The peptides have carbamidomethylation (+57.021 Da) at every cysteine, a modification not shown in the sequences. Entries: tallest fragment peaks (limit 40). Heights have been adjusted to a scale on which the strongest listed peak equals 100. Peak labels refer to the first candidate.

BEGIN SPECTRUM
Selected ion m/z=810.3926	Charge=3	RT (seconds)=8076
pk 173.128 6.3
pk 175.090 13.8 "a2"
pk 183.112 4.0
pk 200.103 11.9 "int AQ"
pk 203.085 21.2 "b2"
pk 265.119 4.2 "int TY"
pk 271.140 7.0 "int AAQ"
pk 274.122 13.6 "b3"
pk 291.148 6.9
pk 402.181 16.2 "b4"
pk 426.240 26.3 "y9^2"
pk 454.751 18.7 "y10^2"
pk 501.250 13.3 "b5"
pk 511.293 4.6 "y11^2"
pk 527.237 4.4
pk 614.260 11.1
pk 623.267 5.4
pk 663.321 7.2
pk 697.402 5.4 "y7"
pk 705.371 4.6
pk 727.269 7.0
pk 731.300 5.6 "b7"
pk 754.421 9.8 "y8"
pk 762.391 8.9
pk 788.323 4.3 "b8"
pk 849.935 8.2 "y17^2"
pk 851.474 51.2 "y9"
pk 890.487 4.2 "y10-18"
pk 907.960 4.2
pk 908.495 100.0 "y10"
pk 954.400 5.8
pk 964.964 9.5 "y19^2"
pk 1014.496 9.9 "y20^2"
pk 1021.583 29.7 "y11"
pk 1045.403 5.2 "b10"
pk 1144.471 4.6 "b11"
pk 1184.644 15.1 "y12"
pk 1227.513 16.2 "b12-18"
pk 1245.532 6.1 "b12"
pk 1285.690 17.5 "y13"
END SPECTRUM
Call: MAAQVDDGPCVTYIGPGGSGHLVK
Confidence: 99%
Mods: only the fixed ones
Chemical formula: C104H165N29O34S2
Theoretical neutral mass: 2428.1515 Da
Error: +1.8 ppm
Explained intensity: 86%
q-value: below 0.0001
Neutral mass: 2428.156 Da

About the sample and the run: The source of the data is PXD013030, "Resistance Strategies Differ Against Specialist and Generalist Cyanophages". Conditions of this sample: organism: Synechococcus; treatment: cyanophage infection. Enzyme: trypsin. Fragmentation was carried out by HCD, with Q Exactive as the instrument.